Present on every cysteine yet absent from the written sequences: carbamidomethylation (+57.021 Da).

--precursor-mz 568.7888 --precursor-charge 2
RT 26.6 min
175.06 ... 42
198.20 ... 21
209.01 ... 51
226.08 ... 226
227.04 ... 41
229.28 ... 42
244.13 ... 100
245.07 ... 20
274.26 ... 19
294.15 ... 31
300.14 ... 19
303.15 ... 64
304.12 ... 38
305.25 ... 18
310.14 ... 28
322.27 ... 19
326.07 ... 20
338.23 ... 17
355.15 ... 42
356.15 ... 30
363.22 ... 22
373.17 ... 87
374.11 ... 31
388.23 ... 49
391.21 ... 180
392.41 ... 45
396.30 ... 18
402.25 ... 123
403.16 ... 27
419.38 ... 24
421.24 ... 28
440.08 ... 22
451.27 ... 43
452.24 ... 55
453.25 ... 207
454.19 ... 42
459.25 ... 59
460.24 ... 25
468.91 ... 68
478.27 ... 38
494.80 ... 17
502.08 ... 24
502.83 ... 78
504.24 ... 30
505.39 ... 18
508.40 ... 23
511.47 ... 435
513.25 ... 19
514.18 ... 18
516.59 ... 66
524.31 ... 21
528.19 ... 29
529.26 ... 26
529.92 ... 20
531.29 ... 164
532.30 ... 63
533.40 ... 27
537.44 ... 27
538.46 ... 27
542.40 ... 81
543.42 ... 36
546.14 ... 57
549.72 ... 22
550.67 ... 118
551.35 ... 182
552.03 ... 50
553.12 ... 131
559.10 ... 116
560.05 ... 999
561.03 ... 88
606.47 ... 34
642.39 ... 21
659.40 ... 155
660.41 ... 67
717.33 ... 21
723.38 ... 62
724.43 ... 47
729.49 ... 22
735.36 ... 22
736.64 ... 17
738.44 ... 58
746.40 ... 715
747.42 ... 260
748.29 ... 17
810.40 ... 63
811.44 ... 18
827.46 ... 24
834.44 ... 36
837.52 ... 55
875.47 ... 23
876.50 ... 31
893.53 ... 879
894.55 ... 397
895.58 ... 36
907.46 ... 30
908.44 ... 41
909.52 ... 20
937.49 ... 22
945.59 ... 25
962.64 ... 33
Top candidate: DKFSQEVQR
Probability: 0.99
Backbone bonds with an ion: 8 of 8; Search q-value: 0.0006; Protein: Flotillin (HNR31_003644, A0A7V9ZA20); Protein's organism: Thermaerobacillus caldiproteolyticus; Residues whose order the peaks leave open: none
Ion assignments: p-18^2 at 560.05; y7 at 893.53; y6 at 746.40; y8^2 at 511.47; y7 iso1 at 894.55; y6 iso1 at 747.42; b2-18 at 226.08; b3 at 391.21; y4 at 531.29; y5 at 659.40; y3 at 402.25; b2 at 244.13; b3-18 at 373.17; y5 iso1 at 660.41; y2 at 303.15; y4 iso1 at 532.30; y1 at 175.06; b4 at 478.27; b7 at 834.44; y3 iso1 at 403.16; y7-18 at 875.47; a3 at 363.22; b6 at 735.36; b6-18 at 717.33

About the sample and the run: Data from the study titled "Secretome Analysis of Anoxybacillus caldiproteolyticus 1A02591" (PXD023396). The sample was obtained from Thermaerobacillus caldiproteolyticus. Cleaved with trypsin. How were the spectra acquired? On LTQ Orbitrap Elite, using CID. Fragment masses are of low resolution, good to about 0.5 m/z.